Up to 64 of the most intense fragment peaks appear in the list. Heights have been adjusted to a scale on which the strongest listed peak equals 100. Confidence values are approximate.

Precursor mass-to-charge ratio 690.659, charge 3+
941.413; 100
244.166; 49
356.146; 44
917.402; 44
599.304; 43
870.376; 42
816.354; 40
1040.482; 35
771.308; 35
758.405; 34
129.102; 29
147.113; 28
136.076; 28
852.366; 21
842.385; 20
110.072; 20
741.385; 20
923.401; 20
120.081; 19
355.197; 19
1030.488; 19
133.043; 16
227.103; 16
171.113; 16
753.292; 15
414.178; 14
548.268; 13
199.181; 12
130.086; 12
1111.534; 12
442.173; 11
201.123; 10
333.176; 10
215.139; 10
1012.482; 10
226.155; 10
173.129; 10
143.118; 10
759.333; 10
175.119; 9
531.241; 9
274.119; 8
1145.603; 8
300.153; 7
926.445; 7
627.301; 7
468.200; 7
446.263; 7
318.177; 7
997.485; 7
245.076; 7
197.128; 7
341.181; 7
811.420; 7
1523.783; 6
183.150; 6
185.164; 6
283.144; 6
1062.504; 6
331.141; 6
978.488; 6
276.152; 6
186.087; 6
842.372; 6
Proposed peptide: C[Carbamidomethyl]GLHSDTVAVLTGC[Carbamidomethyl]PEEPK [near certain]
Calculated monoisotopic mass: 2068.9558 Da | Bond coverage: 12 of 18 | Measured neutral mass: 2068.955 Da | Termini: one end was not made by the enzyme
Marked peaks:
110.072: imm(H)
129.102: y1-H2O
130.086: y1-NH3
133.043: a1
143.118: GL-CO internal
147.113: y1
171.113: GL internal
173.129: TV-CO internal
197.128: LT-H2O internal
201.123: TV internal
215.139: LT internal
226.155: y2-H2O
227.103: PE internal
244.166: y2
300.153: y5²⁺
331.141: b3
355.197: y3-H2O
356.146: PEE internal
468.200: b4
599.304: y5
753.292: b7-H2O
759.333: y6
771.308: b7
816.354: y7
842.385: a8
852.366: b8-H2O
870.376: b8
917.402: y8
923.401: b9-H2O
941.413: b9
1012.482: y9-H2O
1030.488: y9
1040.482: b10
1111.534: y10-H2O

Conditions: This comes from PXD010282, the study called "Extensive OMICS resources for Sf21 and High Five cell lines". The study's record names Spodoptera frugiperda and Trichoplusia ni. Proteins were proteolysed with trypsin. Charge deconvolution was applied to those fragments whose charge was readable.